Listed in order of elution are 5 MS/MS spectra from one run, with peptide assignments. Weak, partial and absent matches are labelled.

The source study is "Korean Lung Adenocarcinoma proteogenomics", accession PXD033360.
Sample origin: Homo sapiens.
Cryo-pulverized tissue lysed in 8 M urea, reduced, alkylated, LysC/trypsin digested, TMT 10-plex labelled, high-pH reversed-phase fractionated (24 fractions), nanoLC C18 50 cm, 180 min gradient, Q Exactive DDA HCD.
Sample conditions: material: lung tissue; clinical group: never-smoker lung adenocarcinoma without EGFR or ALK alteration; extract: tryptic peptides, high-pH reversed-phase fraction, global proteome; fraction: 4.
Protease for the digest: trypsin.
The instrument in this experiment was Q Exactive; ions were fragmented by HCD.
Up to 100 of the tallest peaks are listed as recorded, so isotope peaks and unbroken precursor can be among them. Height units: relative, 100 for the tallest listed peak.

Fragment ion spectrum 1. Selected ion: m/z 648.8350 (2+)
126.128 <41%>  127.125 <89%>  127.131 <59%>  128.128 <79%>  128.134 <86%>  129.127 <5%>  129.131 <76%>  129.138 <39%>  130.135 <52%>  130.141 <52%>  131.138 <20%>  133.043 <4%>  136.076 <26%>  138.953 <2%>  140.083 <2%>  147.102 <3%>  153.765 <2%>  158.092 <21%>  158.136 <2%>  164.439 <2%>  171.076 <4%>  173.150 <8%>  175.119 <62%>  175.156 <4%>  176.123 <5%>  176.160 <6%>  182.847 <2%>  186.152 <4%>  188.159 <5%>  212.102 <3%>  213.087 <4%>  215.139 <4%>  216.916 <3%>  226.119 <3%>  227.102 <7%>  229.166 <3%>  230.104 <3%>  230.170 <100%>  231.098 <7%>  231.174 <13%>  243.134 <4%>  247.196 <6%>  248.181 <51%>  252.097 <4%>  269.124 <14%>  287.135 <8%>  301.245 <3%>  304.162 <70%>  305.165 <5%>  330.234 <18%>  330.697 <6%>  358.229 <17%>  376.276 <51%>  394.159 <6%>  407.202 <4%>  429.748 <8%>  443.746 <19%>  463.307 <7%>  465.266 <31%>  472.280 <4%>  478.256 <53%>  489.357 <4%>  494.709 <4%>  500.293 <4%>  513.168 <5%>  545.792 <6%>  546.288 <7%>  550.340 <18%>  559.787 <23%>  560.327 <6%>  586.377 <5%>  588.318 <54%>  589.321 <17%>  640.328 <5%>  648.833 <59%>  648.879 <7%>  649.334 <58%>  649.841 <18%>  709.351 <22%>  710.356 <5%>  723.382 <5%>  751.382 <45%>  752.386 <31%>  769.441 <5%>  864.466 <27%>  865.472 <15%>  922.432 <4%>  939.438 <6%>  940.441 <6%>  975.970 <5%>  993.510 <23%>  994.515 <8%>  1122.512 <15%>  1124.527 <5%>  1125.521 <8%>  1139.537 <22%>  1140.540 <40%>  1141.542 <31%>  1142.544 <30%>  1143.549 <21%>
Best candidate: [TMT6plex]-QTEYLEER - 0.98
Share of listed intensity explained: 69%
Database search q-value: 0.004
Residues the ladder does not order: T2-E3
Matched peaks: 126.128 tag reporter; 127.125 tag reporter; 127.131 tag reporter; 128.128 tag reporter; 128.134 tag reporter; 129.127 tag reporter; 129.131 tag reporter; 129.138 tag reporter; 130.135 tag reporter; 130.141 tag reporter; 131.138 tag reporter; 136.076 imm Y; 158.092 y1-NH3; 175.119 y1; 176.123 y1+i; 230.170 cleaved tag; 231.174 cleaved tag+i; 287.135 y2-NH3; 304.162 y2; 305.165 y2+i; 330.234 a1; 358.229 b1; 394.159 internal TEY; 546.288 y4; 560.327 a3; 588.318 b3; 589.321 b3+i; 648.833 prec²⁺; 649.334 prec²⁺+i; 649.841 prec²⁺+2i; 709.351 y5; 710.356 y5+i; 723.382 a4; 751.382 b4; 752.386 b4+i; 864.466 b5; 865.472 b5+i; 939.438 y7; 940.441 y7+i; 993.510 b6; 994.515 b6+i

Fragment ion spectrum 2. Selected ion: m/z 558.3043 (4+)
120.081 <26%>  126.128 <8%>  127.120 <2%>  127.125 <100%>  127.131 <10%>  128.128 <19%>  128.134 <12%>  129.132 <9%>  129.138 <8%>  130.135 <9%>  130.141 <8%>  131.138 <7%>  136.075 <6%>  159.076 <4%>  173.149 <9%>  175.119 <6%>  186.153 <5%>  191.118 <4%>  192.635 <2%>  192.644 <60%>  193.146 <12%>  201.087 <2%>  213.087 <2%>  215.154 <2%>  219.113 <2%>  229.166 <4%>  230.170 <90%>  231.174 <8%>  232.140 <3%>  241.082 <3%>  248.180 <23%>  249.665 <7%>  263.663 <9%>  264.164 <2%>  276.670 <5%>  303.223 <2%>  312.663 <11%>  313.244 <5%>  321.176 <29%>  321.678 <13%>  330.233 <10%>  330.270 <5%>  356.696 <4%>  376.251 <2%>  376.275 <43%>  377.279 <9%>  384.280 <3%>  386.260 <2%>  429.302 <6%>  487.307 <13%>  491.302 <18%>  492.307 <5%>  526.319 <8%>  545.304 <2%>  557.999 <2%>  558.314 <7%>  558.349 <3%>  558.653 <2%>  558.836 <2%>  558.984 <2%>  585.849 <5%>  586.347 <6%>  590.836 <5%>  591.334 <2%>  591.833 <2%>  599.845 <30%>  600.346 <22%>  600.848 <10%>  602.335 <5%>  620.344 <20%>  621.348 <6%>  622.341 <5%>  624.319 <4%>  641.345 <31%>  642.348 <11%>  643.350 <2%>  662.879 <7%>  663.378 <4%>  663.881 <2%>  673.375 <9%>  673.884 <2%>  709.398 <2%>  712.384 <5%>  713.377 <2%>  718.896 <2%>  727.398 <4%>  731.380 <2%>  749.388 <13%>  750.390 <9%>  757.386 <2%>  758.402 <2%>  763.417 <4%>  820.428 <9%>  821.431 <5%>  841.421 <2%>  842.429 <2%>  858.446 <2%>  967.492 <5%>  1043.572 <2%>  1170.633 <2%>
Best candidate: [TMT6plex]-M[Oxidation]VNDAEK[TMT6plex]FAEEDK[TMT6plex] at M+1 - 0.85
Share of listed intensity explained: 57%
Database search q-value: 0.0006
Species: Homo sapiens
Residues the ladder does not order: M1-A5
Matched peaks: 120.081 imm F; 126.128 tag reporter; 127.120 tag reporter; 127.125 tag reporter; 127.131 tag reporter; 128.128 tag reporter; 128.134 tag reporter; 129.132 tag reporter; 129.138 tag reporter; 130.135 tag reporter; 130.141 tag reporter; 131.138 tag reporter; 230.170 cleaved tag; 231.174 cleaved tag+i; 376.275 y1; 377.279 y1+i; 491.302 y2; 492.307 y2+i; 526.319 b3-CH4SO; 602.335 y3-H2O; 620.344 y3; 621.348 y3+i; 641.345 b4-CH4SO; 642.348 b4-CH4SO+i; 643.350 b4-CH4SO+2i; 662.879 y7²⁺; 663.378 y7²⁺+i; 663.881 y7²⁺+2i; 673.375 internal DAEK[TMT6plex]; 712.384 b5-CH4SO; 727.398 y8²⁺; 731.380 y4-H2O; 749.388 y4; 750.390 y4+i; 820.428 y5; 821.431 y5+i; 841.421 b6-CH4SO; 842.429 b6-CH4SO+i; 967.492 y6

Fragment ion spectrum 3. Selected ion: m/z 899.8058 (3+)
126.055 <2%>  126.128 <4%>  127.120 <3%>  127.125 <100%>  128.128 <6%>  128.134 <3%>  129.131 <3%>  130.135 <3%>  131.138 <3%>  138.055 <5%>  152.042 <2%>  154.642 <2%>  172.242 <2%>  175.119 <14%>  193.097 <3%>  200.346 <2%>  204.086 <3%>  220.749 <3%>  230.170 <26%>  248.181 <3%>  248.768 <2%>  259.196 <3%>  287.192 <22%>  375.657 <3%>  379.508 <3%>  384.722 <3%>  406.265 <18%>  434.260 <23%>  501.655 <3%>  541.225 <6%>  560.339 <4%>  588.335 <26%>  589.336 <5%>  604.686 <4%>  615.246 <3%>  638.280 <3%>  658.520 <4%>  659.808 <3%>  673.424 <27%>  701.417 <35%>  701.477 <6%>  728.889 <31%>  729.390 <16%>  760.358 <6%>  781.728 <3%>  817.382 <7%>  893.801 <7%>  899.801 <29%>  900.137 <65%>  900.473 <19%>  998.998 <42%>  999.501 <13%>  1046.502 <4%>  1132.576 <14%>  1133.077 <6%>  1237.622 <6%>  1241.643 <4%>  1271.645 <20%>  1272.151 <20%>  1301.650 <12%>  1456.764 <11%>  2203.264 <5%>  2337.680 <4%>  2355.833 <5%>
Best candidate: [TMT6plex]-GFPGLP[Oxidation]GPSGEPGK[TMT6plex]QGPSGASGER - 0.35
Matched peaks: 126.128 tag reporter; 127.120 tag reporter; 127.125 tag reporter; 128.128 tag reporter; 128.134 tag reporter; 129.131 tag reporter; 130.135 tag reporter; 131.138 tag reporter; 175.119 y1; 230.170 cleaved tag; 259.196 a1; 287.192 b1; 406.265 a2; 434.260 b2; 541.225 internal P[Oxidation]GPSGE; 560.339 a4; 588.335 b4; 589.336 b4+i; 673.424 a5; 701.417 b5; 728.889 y13²⁺; 729.390 y13²⁺+i; 760.358 y8; 817.382 y9; 893.801 prec-H2O³⁺; 899.801 prec³⁺; 900.137 prec³⁺+i; 900.473 prec³⁺+2i; 998.998 y19²⁺; 999.501 y19²⁺+i; 1132.576 y22²⁺; 1133.077 y22²⁺+i; 1241.643 b11; 1456.764 y13

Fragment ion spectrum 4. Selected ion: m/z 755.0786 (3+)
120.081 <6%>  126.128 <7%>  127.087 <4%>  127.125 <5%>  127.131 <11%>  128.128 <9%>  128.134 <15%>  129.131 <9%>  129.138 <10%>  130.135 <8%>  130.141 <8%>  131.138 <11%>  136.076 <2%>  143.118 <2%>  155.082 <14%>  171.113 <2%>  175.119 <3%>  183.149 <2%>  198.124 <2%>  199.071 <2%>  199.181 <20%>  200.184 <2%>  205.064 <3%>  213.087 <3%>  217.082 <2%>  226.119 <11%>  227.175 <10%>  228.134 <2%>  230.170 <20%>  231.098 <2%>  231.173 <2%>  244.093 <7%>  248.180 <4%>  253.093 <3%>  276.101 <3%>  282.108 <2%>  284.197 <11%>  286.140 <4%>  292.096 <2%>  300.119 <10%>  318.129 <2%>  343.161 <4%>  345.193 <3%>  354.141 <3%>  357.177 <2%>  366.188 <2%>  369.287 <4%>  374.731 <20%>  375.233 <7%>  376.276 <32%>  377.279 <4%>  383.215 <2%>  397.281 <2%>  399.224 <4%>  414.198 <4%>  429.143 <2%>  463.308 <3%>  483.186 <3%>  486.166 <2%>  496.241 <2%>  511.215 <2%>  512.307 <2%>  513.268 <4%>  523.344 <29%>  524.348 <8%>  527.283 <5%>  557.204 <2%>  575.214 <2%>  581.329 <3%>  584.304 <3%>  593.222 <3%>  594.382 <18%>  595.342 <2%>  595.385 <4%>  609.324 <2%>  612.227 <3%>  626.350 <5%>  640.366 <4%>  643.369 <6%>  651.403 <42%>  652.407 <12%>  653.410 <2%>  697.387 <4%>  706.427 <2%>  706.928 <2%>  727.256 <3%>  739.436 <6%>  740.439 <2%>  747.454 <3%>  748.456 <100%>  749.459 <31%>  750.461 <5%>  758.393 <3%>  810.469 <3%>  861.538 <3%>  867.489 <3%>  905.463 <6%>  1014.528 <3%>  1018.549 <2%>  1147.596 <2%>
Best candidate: IIGLDQVAGM[Oxidation]SETALPGAFK[TMT6plex] - 0.99
Share of listed intensity explained: 85%
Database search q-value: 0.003
Species: Homo sapiens
Residues the ladder does not order: S11-A14
Matched peaks: 120.081 imm F; 126.128 tag reporter; 127.087 internal PG-CO; 127.125 tag reporter; 127.131 tag reporter; 128.128 tag reporter; 128.134 tag reporter; 129.131 tag reporter; 129.138 tag reporter; 130.135 tag reporter; 130.141 tag reporter; 131.138 tag reporter; 143.118 internal IG-CO; 155.082 internal PG; 171.113 internal IG; 199.071 internal SE-H2O; 199.181 a2; 200.184 a2+i; 205.064 internal GM[Oxidation]; 213.087 internal ET-H2O; 217.082 internal SE; 226.119 internal PGA; 227.175 b2; 228.134 internal QV; 230.170 cleaved tag; 231.098 internal ET; 231.173 cleaved tag+i; 244.093 internal DQ; 276.101 internal AGM[Oxidation]; 284.197 b3; 286.140 internal GLD; 292.096 internal GM[Oxidation]S; 300.119 internal SET-H2O; 318.129 internal SET; 343.161 internal DQV; 357.177 internal LDQ; 369.287 a4; 374.731 y5²⁺; 375.233 y5²⁺+i; 376.276 y1; 377.279 y1+i; 397.281 b4; 399.224 internal IGLD; 414.198 internal GLDQ; 512.307 b5; 523.344 y2; 524.348 y2+i; 594.382 y3; 595.385 y3+i; 640.366 b6; 651.403 y4; 652.407 y4+i; 653.410 y4+2i; 739.436 b7; 740.439 b7+i; 748.456 y5; 749.459 y5+i; 750.461 y5+2i; 810.469 b8; 861.538 y6; 867.489 b9; 1014.528 b10

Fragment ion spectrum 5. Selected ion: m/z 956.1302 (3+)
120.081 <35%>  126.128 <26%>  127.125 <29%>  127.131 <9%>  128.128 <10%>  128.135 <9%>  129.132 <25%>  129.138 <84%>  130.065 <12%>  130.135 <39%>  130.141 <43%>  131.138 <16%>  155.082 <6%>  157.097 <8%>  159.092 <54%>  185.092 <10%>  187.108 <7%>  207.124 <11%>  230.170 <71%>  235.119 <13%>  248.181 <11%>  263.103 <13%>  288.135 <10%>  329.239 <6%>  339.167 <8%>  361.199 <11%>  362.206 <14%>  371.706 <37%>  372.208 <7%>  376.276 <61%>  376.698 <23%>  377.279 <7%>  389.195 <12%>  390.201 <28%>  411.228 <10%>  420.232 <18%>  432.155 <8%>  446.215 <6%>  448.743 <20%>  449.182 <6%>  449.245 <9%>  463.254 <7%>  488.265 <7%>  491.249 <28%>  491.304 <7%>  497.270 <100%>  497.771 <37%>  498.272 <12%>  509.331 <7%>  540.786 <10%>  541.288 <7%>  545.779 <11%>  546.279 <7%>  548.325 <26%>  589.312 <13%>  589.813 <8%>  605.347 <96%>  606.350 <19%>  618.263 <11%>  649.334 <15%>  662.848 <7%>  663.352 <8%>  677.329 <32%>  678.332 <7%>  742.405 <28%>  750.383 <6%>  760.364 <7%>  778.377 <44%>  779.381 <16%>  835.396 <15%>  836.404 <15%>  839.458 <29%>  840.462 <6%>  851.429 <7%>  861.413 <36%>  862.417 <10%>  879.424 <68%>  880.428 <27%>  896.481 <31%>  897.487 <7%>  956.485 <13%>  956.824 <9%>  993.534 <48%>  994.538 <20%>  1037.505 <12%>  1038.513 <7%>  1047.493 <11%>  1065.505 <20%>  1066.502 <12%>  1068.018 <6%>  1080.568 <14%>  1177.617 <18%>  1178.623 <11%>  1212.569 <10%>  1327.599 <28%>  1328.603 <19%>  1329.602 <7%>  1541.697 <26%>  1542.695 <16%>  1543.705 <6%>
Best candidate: [TMT6plex]-C[Carbamidomethyl]TWTTWFDVDFPSPGPHGGDK[TMT6plex] at M+1 - 0.99
Share of listed intensity explained: 91%
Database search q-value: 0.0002
Species: Homo sapiens
Residues the ladder does not order: V9-D10
Matched peaks: 120.081 imm F; 126.128 tag reporter; 127.125 tag reporter; 127.131 tag reporter; 128.128 tag reporter; 128.135 tag reporter; 129.132 tag reporter; 129.138 tag reporter; 130.135 tag reporter; 130.141 tag reporter; 131.138 tag reporter; 155.082 internal PG; 157.097 internal PS-CO; 159.092 imm W; 185.092 internal PS; 207.124 internal PH-CO; 230.170 cleaved tag; 235.119 internal PH; 263.103 internal FD; 288.135 internal TW; 339.167 internal PSPG; 362.206 a1; 371.706 y5²⁺; 372.208 y5²⁺+i; 376.276 y1; 377.279 y1+i; 389.195 internal PGPH; 390.201 b1; 411.228 y6-H2O²⁺; 420.232 y6²⁺; 446.215 internal PGPHG; 448.743 y7²⁺; 449.182 internal WFD; 449.245 y7²⁺+i; 463.254 a2; 488.265 y8-H2O²⁺; 491.249 b2; 491.304 y2; 497.270 y8²⁺; 497.771 y8²⁺+i; 498.272 y8²⁺+2i; 540.786 y9²⁺; 541.288 y9²⁺+i; 548.325 y3; 589.312 y10²⁺; 589.813 y10²⁺+i; 605.347 y4; 606.350 y4+i; 649.334 a3; 662.848 y11²⁺; 663.352 y11²⁺+i; 677.329 b3; 678.332 b3+i; 742.405 y5; 750.383 a4; 760.364 b4-H2O; 778.377 b4; 779.381 b4+i; 839.458 y6; 840.462 y6+i; 851.429 a5; 861.413 b5-H2O; 862.417 b5-H2O+i; 879.424 b5; 880.428 b5+i; 896.481 y7; 897.487 y7+i; 993.534 y8; 994.538 y8+i; 1037.505 a6; 1038.513 a6+i; 1047.493 b6-H2O; 1065.505 b6; 1066.502 b6+i; 1080.568 y9; 1177.617 y10; 1178.623 y10+i; 1212.569 b7; 1327.599 b8; 1328.603 b8+i; 1329.602 b8+2i; 1541.697 b10; 1542.695 b10+i; 1543.705 b10+2i